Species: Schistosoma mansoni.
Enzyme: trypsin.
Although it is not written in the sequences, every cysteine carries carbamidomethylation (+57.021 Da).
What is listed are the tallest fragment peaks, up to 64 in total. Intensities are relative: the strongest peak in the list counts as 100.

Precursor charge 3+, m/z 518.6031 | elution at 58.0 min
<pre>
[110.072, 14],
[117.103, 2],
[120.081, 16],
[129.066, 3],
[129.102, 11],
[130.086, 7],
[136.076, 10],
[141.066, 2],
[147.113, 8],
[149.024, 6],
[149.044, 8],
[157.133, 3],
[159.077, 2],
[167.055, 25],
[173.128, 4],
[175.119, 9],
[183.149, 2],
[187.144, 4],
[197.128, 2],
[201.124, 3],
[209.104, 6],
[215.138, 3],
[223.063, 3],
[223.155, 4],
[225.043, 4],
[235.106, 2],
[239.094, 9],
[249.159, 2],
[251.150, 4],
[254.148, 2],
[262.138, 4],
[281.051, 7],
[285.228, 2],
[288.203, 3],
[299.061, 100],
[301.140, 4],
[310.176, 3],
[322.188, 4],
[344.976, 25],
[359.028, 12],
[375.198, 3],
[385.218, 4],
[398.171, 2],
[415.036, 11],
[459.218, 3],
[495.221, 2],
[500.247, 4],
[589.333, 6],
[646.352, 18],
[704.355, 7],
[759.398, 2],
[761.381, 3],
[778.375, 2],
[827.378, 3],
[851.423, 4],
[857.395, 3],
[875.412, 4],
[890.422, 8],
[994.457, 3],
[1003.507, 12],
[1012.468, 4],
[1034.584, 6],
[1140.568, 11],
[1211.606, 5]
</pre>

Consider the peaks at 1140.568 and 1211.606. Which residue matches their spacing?
Observed difference: 71.038. Matching residue: alanine (A). Residue mass: 71.037.

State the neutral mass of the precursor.
1552.787 Da, from (m/z − 1.00728) × 3.

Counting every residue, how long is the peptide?
The peptide has 14 residues.

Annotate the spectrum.
147.11	y1
262.14	y2
646.35	y5
761.38	y6
890.42	y7
1003.51	y8
1140.57	y9
1211.61	y10
129.07	b2
704.36	b13(2+)
129.10	y1-H2O
130.09	y1-NH3
322.19	int. LAH
385.22	int. DLR
495.22	int. HLED
500.25	int. DLRD
110.07	H immonium

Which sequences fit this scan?
AGTLAHLEDLRDDK
How sure: very high

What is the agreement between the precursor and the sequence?
m/z calculated: 518.6021. Resulting error: +1.9 ppm.

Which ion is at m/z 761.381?
You are looking at y6 at m/z 761.381, which corresponds to the last 6 residues (DLRDDK), charge 1+.

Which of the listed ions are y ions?
y1, y2, y5, y6, y7, y8, y9 and y10.